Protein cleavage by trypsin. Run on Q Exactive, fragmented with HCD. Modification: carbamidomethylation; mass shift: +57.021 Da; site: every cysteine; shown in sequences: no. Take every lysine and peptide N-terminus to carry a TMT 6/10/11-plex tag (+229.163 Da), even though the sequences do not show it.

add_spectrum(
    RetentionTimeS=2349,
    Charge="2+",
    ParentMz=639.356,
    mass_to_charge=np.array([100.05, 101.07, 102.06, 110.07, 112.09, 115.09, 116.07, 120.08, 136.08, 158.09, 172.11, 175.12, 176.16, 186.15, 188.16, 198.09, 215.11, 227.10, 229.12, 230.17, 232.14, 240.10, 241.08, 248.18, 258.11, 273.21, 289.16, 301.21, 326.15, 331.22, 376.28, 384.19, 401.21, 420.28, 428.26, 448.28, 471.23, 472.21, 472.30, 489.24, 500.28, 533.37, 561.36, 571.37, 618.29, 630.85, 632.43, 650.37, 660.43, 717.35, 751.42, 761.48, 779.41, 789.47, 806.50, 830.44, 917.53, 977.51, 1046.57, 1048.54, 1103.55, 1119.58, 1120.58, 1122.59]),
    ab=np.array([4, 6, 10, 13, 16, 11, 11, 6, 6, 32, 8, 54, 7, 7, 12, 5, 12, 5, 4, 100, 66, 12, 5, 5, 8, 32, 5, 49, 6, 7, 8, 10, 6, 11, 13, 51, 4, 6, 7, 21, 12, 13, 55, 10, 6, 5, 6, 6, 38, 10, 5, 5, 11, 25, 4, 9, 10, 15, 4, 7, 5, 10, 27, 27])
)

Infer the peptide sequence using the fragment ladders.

The precursor appears at m/z 639.356 with charge 2+; its neutral mass is 1276.697 Da.

We read the y series from the C-terminus, starting from water plus a proton (19.018):
y1 175.12: +156.10 = R
y2 232.14: +57.02 = G
y4 489.24: +257.10 = a gap (could be A + W, or C(+57.02) + P, or E + Q, in either order)
y5 618.29: +129.05 = E
y6 717.35: +99.06 = V
y7 830.44: +113.09 = L/I
y8 977.51: +147.07 = F
Remaining mass between the last y ion and MH+: 300.19 = A with the terminal +229.16

The b ladder begins at 1.007 (a proton) and is read from the N-terminus:
b1 301.21: +300.20 = A with the terminal +229.16
b2 448.28: +147.07 = F
b3 561.36: +113.08 = L/I
b4 660.43: +99.07 = V
b5 789.47: +129.04 = E
b6 917.53: +128.06 = Q
b7 1046.57: +129.04 = E
Subtract the last b ion from the whole peptide (MH+, less water): 213.12 = a gap (could be G + R, or N + V, in either order)

Calculated mass 1276.698 Da; matched peptide AFLVEQEGR. The ladders do not distinguish L from I.

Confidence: 0.99
Assignments:
m/z 101.07: Q immonium
m/z 102.06: E immonium
m/z 112.09: R-NH3 immonium
m/z 120.08: F immonium
m/z 158.09: y1-NH3
m/z 175.12: y1
m/z 215.11: y2-NH3
m/z 229.12: internal-VE
m/z 230.17: whole tag
m/z 232.14: y2
m/z 240.10: internal-EQ-H2O
m/z 258.11: internal-EQ
m/z 273.21: a1
m/z 301.21: b1
m/z 420.28: a2
m/z 448.28: b2
m/z 471.23: y4-H2O
m/z 472.21: y4-NH3
m/z 489.24: y4
m/z 533.37: a3
m/z 561.36: b3
m/z 618.29: y5
m/z 630.85: precursor-NH3++
m/z 632.43: a4
m/z 660.43: b4
m/z 717.35: y6
m/z 761.48: a5
m/z 789.47: b5
m/z 830.44: y7
m/z 917.53: b6
m/z 977.51: y8
m/z 1046.57: b7